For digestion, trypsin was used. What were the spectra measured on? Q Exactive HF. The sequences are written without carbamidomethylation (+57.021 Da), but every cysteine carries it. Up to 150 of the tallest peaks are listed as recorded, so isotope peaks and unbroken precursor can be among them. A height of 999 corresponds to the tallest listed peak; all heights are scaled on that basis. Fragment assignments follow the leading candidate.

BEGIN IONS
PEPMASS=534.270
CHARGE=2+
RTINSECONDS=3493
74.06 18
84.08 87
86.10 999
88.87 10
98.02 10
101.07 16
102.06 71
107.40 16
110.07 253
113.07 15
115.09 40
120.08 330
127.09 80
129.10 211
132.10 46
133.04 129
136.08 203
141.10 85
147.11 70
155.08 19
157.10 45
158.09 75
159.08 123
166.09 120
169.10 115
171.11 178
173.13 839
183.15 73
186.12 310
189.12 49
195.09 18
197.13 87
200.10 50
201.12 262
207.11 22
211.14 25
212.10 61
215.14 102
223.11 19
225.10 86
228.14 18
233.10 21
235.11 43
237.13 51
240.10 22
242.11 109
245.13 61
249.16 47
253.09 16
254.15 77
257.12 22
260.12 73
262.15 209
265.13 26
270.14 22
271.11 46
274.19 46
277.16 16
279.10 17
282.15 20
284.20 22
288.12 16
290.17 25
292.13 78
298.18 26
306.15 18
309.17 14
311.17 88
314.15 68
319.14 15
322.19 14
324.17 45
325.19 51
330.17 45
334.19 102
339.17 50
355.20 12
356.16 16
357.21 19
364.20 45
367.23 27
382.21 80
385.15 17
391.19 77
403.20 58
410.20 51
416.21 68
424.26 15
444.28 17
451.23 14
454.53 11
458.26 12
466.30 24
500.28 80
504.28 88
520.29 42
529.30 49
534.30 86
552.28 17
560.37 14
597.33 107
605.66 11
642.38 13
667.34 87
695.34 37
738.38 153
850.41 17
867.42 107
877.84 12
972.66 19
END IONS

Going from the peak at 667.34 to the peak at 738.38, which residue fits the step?
The gap equals 71.04 and corresponds to alanine (A), which has a residue mass of 71.04.

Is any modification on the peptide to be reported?
None.

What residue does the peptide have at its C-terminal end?
Arginine [R].

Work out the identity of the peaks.
ion	m/z
imm. L/I	86.10
imm. E	102.06
imm. Y	136.08
y1-17	158.09
a2	173.13
b2	201.12
y2	262.15
b3	330.17
y3	391.19
y4	504.28
y5	667.34
y6	738.38
y7	867.42

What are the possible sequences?
* SLEAYLESR (prob. 99%)